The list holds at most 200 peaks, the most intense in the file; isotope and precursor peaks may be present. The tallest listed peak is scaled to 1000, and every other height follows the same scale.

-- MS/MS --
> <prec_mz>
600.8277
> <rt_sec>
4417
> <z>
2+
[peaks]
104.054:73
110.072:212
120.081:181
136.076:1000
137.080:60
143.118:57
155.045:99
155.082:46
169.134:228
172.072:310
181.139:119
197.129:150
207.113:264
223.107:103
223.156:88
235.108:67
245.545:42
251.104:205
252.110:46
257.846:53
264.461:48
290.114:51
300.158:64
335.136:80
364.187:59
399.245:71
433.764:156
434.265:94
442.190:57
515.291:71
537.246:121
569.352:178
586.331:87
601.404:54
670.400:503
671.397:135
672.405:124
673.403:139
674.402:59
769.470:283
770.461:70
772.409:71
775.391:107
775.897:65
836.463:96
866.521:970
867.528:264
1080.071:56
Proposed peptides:
1. GNYPVTGLAFR(+6.02) (confident)
Formula: C49[13C]6H83N15O15 | Error: +1.2 ppm | Cleavages seen: 7 of 10 | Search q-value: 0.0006 | Protein match: Vacuolar protein sorting-associated protein 11 homolog (VPS11, Q9H270) | Position in protein: 185-195 | Observed mass: 1199.641 Da
Fragment annotation: y1 +R(+6.02) 181.139, y3 +AF 399.245, y5 +GL 569.352, y6 +T 670.400, y7 +V 769.470, y8 +P 866.521, y8++ 433.764, y9++ +Y 515.291, b2 +GN 172.072, b3 +Y 335.136, b2-NH3 155.045, int. PV-CO 169.134, int. PV 197.129, F immonium 120.081, Y immonium 136.076, Y immonium isotope 137.080, y8++ isotope 434.265, y6 isotope 671.397, y8 isotope 867.528

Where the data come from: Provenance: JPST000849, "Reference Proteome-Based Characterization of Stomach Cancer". Sample organism: Homo sapiens. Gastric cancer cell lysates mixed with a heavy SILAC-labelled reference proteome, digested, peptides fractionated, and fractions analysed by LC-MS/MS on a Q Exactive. Recorded for this sample: strain: SNU-1; material: cells; health: stomach cancer; fraction: fraction 7. Digestion enzyme: trypsin. Data were collected with HCD fragmentation on Q Exactive.